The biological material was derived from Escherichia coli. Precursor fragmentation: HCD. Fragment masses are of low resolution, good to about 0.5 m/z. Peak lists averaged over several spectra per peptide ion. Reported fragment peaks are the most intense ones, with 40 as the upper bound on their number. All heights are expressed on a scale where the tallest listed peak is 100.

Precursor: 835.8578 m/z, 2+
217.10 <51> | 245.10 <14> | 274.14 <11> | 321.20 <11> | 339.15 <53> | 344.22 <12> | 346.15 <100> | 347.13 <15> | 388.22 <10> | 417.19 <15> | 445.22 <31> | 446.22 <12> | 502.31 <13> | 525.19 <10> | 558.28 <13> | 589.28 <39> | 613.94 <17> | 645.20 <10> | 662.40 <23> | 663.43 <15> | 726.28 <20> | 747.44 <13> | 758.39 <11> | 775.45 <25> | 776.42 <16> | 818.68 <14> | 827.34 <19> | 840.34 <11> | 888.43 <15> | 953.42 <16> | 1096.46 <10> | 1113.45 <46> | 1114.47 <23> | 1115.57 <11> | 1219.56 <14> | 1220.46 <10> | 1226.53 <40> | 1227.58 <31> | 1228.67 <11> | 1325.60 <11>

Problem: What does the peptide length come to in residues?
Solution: Peptide length = 13 residues.

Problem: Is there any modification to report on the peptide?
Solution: Yes, record carbamidomethylation on C6, carbamidomethylation on C12 and carbamidomethylation on C13.

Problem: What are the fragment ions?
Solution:
339.15 y2 +C[Carbamidomethyl]C[Carbamidomethyl]
589.28 y4 +HI
726.28 y5 +H
840.34 y6 +N
953.42 y7 +L
1113.45 y8 +C[Carbamidomethyl]
1226.53 y9 +L
613.94 y9(2+)
1325.60 y10 +V
217.10 b2 +TD
346.15 b3 +E
445.22 b4 +V
558.28 b5 +L
1219.56 b10
1096.46 y8-NH3
417.19 a4
446.22 b4 isotope
1114.47 y8 isotope
1220.46 b10 isotope
1227.58 y9 isotope

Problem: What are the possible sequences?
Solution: TDEVLC[Carbamidomethyl]LNHHIC[Carbamidomethyl]C[Carbamidomethyl]
Confidence: 99%